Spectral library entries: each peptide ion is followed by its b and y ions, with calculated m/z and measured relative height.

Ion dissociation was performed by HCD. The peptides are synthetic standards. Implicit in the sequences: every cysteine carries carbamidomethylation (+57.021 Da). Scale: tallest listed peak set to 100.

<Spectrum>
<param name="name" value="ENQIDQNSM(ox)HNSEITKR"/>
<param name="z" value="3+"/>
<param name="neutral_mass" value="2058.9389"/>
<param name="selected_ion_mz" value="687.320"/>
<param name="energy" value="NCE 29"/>
<ms2>
<Peak mz="175.119" intensity="9" ion="y1+"/>
<Peak mz="244.093" intensity="10" ion="b2+"/>
<Peak mz="303.214" intensity="2" ion="y2+"/>
<Peak mz="372.151" intensity="14" ion="b3+"/>
<Peak mz="404.262" intensity="5" ion="y3+"/>
<Peak mz="485.235" intensity="3" ion="b4+"/>
<Peak mz="492.765" intensity="3" ion="y8++"/>
<Peak mz="517.346" intensity="6" ion="y4+"/>
<Peak mz="566.282" intensity="3" ion="y9++"/>
<Peak mz="609.798" intensity="15" ion="y10++"/>
<Peak mz="646.388" intensity="3" ion="y5+"/>
<Peak mz="666.820" intensity="18" ion="y11++"/>
<Peak mz="730.849" intensity="20" ion="y12++"/>
<Peak mz="733.420" intensity="5" ion="y6+"/>
<Peak mz="788.363" intensity="100" ion="y13++"/>
<Peak mz="844.905" intensity="48" ion="y14++"/>
<Peak mz="847.463" intensity="6" ion="y7+"/>
<Peak mz="908.934" intensity="14" ion="y15++"/>
<Peak mz="984.522" intensity="5" ion="y8+"/>
<Peak mz="1218.590" intensity="1" ion="y10+"/>
<Peak mz="1332.632" intensity="1" ion="y11+"/>
</ms2>
</Spectrum>

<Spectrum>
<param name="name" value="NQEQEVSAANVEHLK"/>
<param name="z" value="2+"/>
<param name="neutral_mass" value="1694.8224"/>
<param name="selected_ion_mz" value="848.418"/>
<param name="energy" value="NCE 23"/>
<ms2>
<Peak mz="243.109" intensity="36" ion="b2+"/>
<Peak mz="260.197" intensity="15" ion="y2+"/>
<Peak mz="372.151" intensity="27" ion="b3+"/>
<Peak mz="397.256" intensity="18" ion="y3+"/>
<Peak mz="500.210" intensity="12" ion="b4+"/>
<Peak mz="526.298" intensity="12" ion="y4+"/>
<Peak mz="625.367" intensity="9" ion="y5+"/>
<Peak mz="629.253" intensity="36" ion="b5+"/>
<Peak mz="727.368" intensity="23" ion="y13++"/>
<Peak mz="728.321" intensity="39" ion="b6+"/>
<Peak mz="739.410" intensity="20" ion="y6+"/>
<Peak mz="775.366" intensity="8" ion="b14++"/>
<Peak mz="791.397" intensity="10" ion="y14++"/>
<Peak mz="810.447" intensity="30" ion="y7+"/>
<Peak mz="881.484" intensity="32" ion="y8+"/>
<Peak mz="968.516" intensity="100" ion="y9+"/>
<Peak mz="1067.584" intensity="52" ion="y10+"/>
<Peak mz="1170.539" intensity="10" ion="b11+"/>
<Peak mz="1196.627" intensity="41" ion="y11+"/>
<Peak mz="1324.686" intensity="34" ion="y12+"/>
<Peak mz="1436.640" intensity="13" ion="b13+"/>
<Peak mz="1453.728" intensity="28" ion="y13+"/>
</ms2>
</Spectrum>

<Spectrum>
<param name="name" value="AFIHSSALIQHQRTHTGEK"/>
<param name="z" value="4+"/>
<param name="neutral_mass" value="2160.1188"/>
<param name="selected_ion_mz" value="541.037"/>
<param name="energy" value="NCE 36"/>
<ms2>
<Peak mz="147.113" intensity="39" ion="y1+"/>
<Peak mz="219.113" intensity="56" ion="b2+"/>
<Peak mz="332.197" intensity="5" ion="b3+"/>
<Peak mz="333.177" intensity="33" ion="y3+"/>
<Peak mz="434.225" intensity="39" ion="y4+"/>
<Peak mz="445.569" intensity="6" ion="y11+++"/>
<Peak mz="469.256" intensity="21" ion="b4+"/>
<Peak mz="478.749" intensity="24" ion="y8++"/>
<Peak mz="547.279" intensity="100" ion="y9++"/>
<Peak mz="556.288" intensity="20" ion="b5+"/>
<Peak mz="571.283" intensity="17" ion="y5+"/>
<Peak mz="610.650" intensity="58" ion="y16+++"/>
<Peak mz="611.308" intensity="65" ion="y10++"/>
<Peak mz="643.320" intensity="19" ion="b6+"/>
<Peak mz="648.345" intensity="4" ion="y17+++"/>
<Peak mz="667.850" intensity="53" ion="y11++"/>
<Peak mz="672.331" intensity="14" ion="y6+"/>
<Peak mz="714.357" intensity="61" ion="b7+"/>
<Peak mz="724.392" intensity="28" ion="y12++"/>
<Peak mz="759.910" intensity="25" ion="y13++"/>
<Peak mz="803.426" intensity="32" ion="y14++"/>
<Peak mz="827.441" intensity="43" ion="b8+"/>
<Peak mz="828.432" intensity="39" ion="y7+"/>
<Peak mz="846.942" intensity="55" ion="y15++"/>
<Peak mz="915.472" intensity="6" ion="y16++"/>
<Peak mz="940.525" intensity="5" ion="b9+"/>
<Peak mz="956.491" intensity="20" ion="y8+"/>
<Peak mz="1093.550" intensity="27" ion="y9+"/>
<Peak mz="1221.608" intensity="6" ion="y10+"/>
<Peak mz="1334.692" intensity="5" ion="y11+"/>
</ms2>
</Spectrum>

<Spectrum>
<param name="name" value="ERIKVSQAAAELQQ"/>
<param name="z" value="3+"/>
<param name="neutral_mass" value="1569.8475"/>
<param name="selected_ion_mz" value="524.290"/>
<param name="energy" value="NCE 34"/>
<ms2>
<Peak mz="147.076" intensity="100" ion="y1+"/>
<Peak mz="275.135" intensity="4" ion="y2+"/>
<Peak mz="286.151" intensity="7" ion="b2+"/>
<Peak mz="357.219" intensity="2" ion="b6++"/>
<Peak mz="399.235" intensity="6" ion="b3+"/>
<Peak mz="421.248" intensity="2" ion="b7++"/>
<Peak mz="456.767" intensity="7" ion="b8++"/>
<Peak mz="492.285" intensity="15" ion="b9++"/>
<Peak mz="527.330" intensity="6" ion="b4+"/>
<Peak mz="527.804" intensity="15" ion="b10++"/>
<Peak mz="592.325" intensity="28" ion="b11++"/>
<Peak mz="626.398" intensity="9" ion="b5+"/>
<Peak mz="648.867" intensity="6" ion="b12++"/>
<Peak mz="713.430" intensity="4" ion="b6+"/>
<Peak mz="841.489" intensity="5" ion="b7+"/>
<Peak mz="912.526" intensity="5" ion="b8+"/>
<Peak mz="983.563" intensity="4" ion="b9+"/>
<Peak mz="1054.600" intensity="3" ion="b10+"/>
<Peak mz="1183.643" intensity="9" ion="b11+"/>
<Peak mz="1296.727" intensity="2" ion="b12+"/>
</ms2>
</Spectrum>

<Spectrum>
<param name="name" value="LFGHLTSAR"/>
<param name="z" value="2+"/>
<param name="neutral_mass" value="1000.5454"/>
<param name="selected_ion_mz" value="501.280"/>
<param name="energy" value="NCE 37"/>
<ms2>
<Peak mz="175.119" intensity="30" ion="y1+"/>
<Peak mz="246.156" intensity="4" ion="y2+"/>
<Peak mz="261.160" intensity="7" ion="b2+"/>
<Peak mz="318.181" intensity="1" ion="b3+"/>
<Peak mz="333.188" intensity="12" ion="y3+"/>
<Peak mz="342.693" intensity="49" ion="y6++"/>
<Peak mz="371.204" intensity="27" ion="y7++"/>
<Peak mz="434.236" intensity="76" ion="y4+"/>
<Peak mz="444.738" intensity="19" ion="y8++"/>
<Peak mz="455.240" intensity="8" ion="b4+"/>
<Peak mz="547.320" intensity="100" ion="y5+"/>
<Peak mz="568.324" intensity="1" ion="b5+"/>
<Peak mz="684.379" intensity="14" ion="y6+"/>
<Peak mz="741.400" intensity="62" ion="y7+"/>
<Peak mz="888.469" intensity="12" ion="y8+"/>
</ms2>
</Spectrum>

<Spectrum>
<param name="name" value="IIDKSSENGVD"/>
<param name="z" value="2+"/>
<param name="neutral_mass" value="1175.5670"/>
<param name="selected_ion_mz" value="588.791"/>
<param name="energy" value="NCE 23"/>
<ms2>
<Peak mz="134.045" intensity="6" ion="y1+"/>
<Peak mz="227.175" intensity="34" ion="b2+"/>
<Peak mz="233.113" intensity="9" ion="y2+"/>
<Peak mz="290.135" intensity="3" ion="y3+"/>
<Peak mz="342.202" intensity="4" ion="b3+"/>
<Peak mz="404.178" intensity="4" ion="y4+"/>
<Peak mz="444.227" intensity="2" ion="b8++"/>
<Peak mz="470.297" intensity="4" ion="b4+"/>
<Peak mz="472.738" intensity="55" ion="b9++"/>
<Peak mz="522.272" intensity="52" ion="b10++"/>
<Peak mz="532.249" intensity="3" ion="y10++"/>
<Peak mz="533.220" intensity="1" ion="y5+"/>
<Peak mz="557.329" intensity="2" ion="b5+"/>
<Peak mz="620.252" intensity="2" ion="y6+"/>
<Peak mz="644.361" intensity="2" ion="b6+"/>
<Peak mz="707.284" intensity="2" ion="y7+"/>
<Peak mz="773.404" intensity="10" ion="b7+"/>
<Peak mz="835.379" intensity="5" ion="y8+"/>
<Peak mz="887.447" intensity="10" ion="b8+"/>
<Peak mz="944.468" intensity="100" ion="b9+"/>
<Peak mz="950.406" intensity="64" ion="y9+"/>
<Peak mz="1043.537" intensity="6" ion="b10+"/>
<Peak mz="1063.490" intensity="8" ion="y10+"/>
</ms2>
</Spectrum>

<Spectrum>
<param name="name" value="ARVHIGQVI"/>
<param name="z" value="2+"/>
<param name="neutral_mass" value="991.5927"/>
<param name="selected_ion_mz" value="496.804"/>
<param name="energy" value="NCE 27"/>
<ms2>
<Peak mz="132.102" intensity="4" ion="y1+"/>
<Peak mz="228.146" intensity="1" ion="b2+"/>
<Peak mz="231.170" intensity="12" ion="y2+"/>
<Peak mz="289.182" intensity="2" ion="b5++"/>
<Peak mz="317.693" intensity="3" ion="b6++"/>
<Peak mz="327.214" intensity="2" ion="b3+"/>
<Peak mz="381.722" intensity="100" ion="b7++"/>
<Peak mz="416.250" intensity="1" ion="y4+"/>
<Peak mz="431.256" intensity="58" ion="b8++"/>
<Peak mz="464.273" intensity="16" ion="b4+"/>
<Peak mz="529.334" intensity="1" ion="y5+"/>
<Peak mz="577.357" intensity="16" ion="b5+"/>
<Peak mz="634.378" intensity="11" ion="b6+"/>
<Peak mz="762.437" intensity="26" ion="b7+"/>
<Peak mz="861.505" intensity="5" ion="b8+"/>
</ms2>
</Spectrum>

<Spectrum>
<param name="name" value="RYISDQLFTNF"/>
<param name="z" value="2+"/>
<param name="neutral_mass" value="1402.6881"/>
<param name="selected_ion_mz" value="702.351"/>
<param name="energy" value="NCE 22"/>
<ms2>
<Peak mz="166.086" intensity="14" ion="y1+"/>
<Peak mz="280.129" intensity="57" ion="y2+"/>
<Peak mz="320.172" intensity="2" ion="b2+"/>
<Peak mz="381.177" intensity="52" ion="y3+"/>
<Peak mz="382.190" intensity="7" ion="b6++"/>
<Peak mz="433.256" intensity="14" ion="b3+"/>
<Peak mz="438.732" intensity="19" ion="b7++"/>
<Peak mz="512.267" intensity="40" ion="b8++"/>
<Peak mz="520.288" intensity="4" ion="b4+"/>
<Peak mz="528.245" intensity="24" ion="y4+"/>
<Peak mz="562.790" intensity="35" ion="b9++"/>
<Peak mz="619.812" intensity="14" ion="b10++"/>
<Peak mz="635.315" intensity="10" ion="b5+"/>
<Peak mz="641.329" intensity="5" ion="y5+"/>
<Peak mz="763.373" intensity="29" ion="b6+"/>
<Peak mz="769.388" intensity="2" ion="y6+"/>
<Peak mz="876.457" intensity="94" ion="b7+"/>
<Peak mz="971.447" intensity="3" ion="y8+"/>
<Peak mz="1023.526" intensity="100" ion="b8+"/>
<Peak mz="1124.573" intensity="59" ion="b9+"/>
<Peak mz="1238.616" intensity="10" ion="b10+"/>
</ms2>
</Spectrum>

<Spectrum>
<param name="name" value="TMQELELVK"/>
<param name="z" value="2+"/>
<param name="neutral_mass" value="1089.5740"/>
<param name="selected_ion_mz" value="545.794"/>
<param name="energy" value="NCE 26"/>
<ms2>
<Peak mz="147.113" intensity="10" ion="y1+"/>
<Peak mz="233.095" intensity="28" ion="b2+"/>
<Peak mz="246.181" intensity="5" ion="y2+"/>
<Peak mz="359.265" intensity="7" ion="y3+"/>
<Peak mz="361.154" intensity="6" ion="b3+"/>
<Peak mz="429.750" intensity="14" ion="y7++"/>
<Peak mz="488.308" intensity="8" ion="y4+"/>
<Peak mz="490.197" intensity="3" ion="b4+"/>
<Peak mz="495.270" intensity="12" ion="y8++"/>
<Peak mz="601.392" intensity="13" ion="y5+"/>
<Peak mz="730.435" intensity="31" ion="y6+"/>
<Peak mz="732.323" intensity="1" ion="b6+"/>
<Peak mz="845.407" intensity="2" ion="b7+"/>
<Peak mz="858.493" intensity="100" ion="y7+"/>
<Peak mz="944.476" intensity="2" ion="b8+"/>
<Peak mz="989.534" intensity="4" ion="y8+"/>
</ms2>
</Spectrum>

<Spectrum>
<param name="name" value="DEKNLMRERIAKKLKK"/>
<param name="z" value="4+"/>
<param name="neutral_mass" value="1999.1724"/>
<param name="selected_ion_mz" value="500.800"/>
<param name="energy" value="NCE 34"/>
<ms2>
<Peak mz="147.113" intensity="67" ion="y1+"/>
<Peak mz="245.077" intensity="16" ion="b2+"/>
<Peak mz="275.208" intensity="7" ion="y2+"/>
<Peak mz="505.329" intensity="7" ion="y12+++"/>
<Peak mz="543.343" intensity="37" ion="y13+++"/>
<Peak mz="575.998" intensity="19" ion="b14+++"/>
<Peak mz="586.042" intensity="100" ion="y14+++"/>
<Peak mz="618.696" intensity="81" ion="b15+++"/>
<Peak mz="629.056" intensity="20" ion="y15+++"/>
<Peak mz="742.904" intensity="6" ion="b12++"/>
<Peak mz="806.951" intensity="29" ion="b13++"/>
<Peak mz="814.511" intensity="8" ion="y13++"/>
<Peak mz="863.493" intensity="17" ion="b14++"/>
</ms2>
</Spectrum>

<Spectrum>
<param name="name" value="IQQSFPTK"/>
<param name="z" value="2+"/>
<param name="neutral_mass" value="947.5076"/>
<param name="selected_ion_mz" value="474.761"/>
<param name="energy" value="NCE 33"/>
<ms2>
<Peak mz="147.113" intensity="53" ion="y1+"/>
<Peak mz="242.150" intensity="39" ion="b2+"/>
<Peak mz="248.160" intensity="17" ion="y2+"/>
<Peak mz="345.213" intensity="100" ion="y3+"/>
<Peak mz="457.241" intensity="10" ion="b4+"/>
<Peak mz="492.282" intensity="17" ion="y4+"/>
<Peak mz="579.314" intensity="24" ion="y5+"/>
<Peak mz="701.362" intensity="5" ion="b6+"/>
<Peak mz="707.372" intensity="40" ion="y6+"/>
<Peak mz="835.431" intensity="45" ion="y7+"/>
</ms2>
</Spectrum>